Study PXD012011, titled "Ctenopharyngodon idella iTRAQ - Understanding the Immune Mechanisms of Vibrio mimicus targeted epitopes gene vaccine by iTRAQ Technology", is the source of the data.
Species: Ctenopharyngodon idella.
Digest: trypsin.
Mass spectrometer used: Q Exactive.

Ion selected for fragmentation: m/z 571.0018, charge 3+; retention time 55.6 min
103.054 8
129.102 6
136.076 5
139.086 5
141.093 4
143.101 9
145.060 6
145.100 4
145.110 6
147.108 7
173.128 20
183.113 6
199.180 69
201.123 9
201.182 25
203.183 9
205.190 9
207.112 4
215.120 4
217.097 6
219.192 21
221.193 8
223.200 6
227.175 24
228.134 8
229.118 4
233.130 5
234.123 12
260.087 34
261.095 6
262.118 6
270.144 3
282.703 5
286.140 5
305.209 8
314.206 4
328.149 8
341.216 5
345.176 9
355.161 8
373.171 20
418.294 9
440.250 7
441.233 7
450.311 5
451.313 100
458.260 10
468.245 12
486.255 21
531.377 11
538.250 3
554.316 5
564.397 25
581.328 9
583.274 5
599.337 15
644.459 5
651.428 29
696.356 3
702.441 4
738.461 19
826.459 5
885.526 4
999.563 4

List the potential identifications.
LLSGDLLNFSSLK[+304.2054]
Confidence: 0.99

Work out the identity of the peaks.
451.313 = y1, 564.397 = y2, 282.703 = y2 2+, 651.428 = y3, 738.461 = y4, 885.526 = y5, 999.563 = y6, 227.175 = b2, 314.206 = b3, 486.255 = b5, 599.337 = b6, 826.459 = b8, 468.245 = b5-H2O, 581.328 = b6-H2O, 199.180 = a2, 458.260 = a5, 145.060 = internal SG, 173.128 = internal LS-CO, 183.113 = internal LS-H2O, 201.123 = internal LS, 228.134 = internal LN, 229.118 = internal DL, 234.123 = internal NF-CO, 260.087 = internal SGD, 262.118 = internal NF, 341.216 = internal LLN, 373.171 = internal LSGD, 305.209 = cleaved tag

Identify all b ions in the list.
b2, b3, b5, b6 and b8.